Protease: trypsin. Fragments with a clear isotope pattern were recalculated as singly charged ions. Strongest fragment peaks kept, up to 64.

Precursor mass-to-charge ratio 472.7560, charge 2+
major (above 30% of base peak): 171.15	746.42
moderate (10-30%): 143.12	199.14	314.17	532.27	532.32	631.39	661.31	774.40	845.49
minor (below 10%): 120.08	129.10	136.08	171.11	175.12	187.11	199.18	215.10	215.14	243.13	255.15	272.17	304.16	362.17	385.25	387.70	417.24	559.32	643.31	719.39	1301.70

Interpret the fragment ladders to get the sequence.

With m/z 472.7560 and charge 2+, the precursor has a neutral mass of 943.497 Da.

y ions read from the C-terminal end; the starting point is water plus a proton (19.018):
y1 175.12: +156.10 = R
y2 304.16: +129.04 = E
y3 417.24: +113.08 = L/I
y4 532.27: +115.03 = D
y5 661.31: +129.04 = E
y6 774.40: +113.09 = L/I
Spacing between the final y ion and MH+: 170.10 = perhaps A + V, or G + L/I (order unknown)

These singly charged ions give only part of the sequence: <170.10>LEDLER. Read L as L or I.

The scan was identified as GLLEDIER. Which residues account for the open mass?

170.10: GL, 170.106 by calculation
The peptide's calculated mass is 943.497 Da.

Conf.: 0.99
Matched peaks: 175.12 is y(1); 304.16 is y(2); 417.24 is y(3); 532.27 is y(4); 661.31 is y(5); 774.40 is y(6); 387.70 is y(6)^2; 171.11 is b(2); 643.31 is y(5)-H2O; 143.12 is a(2)